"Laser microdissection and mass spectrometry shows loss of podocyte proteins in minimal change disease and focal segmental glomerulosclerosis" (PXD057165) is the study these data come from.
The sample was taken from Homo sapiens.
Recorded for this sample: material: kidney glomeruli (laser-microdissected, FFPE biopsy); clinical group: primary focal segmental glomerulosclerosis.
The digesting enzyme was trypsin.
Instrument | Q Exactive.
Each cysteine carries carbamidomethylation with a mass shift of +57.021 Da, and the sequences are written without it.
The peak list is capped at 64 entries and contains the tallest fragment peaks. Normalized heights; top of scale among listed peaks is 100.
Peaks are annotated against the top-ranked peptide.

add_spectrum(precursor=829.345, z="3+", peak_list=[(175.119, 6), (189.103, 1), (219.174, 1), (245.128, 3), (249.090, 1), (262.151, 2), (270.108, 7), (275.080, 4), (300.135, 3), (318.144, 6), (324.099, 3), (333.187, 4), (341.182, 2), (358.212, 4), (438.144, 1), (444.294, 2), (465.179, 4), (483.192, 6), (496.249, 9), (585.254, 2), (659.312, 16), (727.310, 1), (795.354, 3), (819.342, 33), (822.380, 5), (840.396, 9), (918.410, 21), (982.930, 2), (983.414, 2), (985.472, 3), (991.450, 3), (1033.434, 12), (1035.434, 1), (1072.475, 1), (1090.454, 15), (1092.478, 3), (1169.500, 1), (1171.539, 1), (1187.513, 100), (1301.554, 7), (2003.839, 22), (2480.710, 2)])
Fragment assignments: nothing assigned
Likeliest peptide: no confident match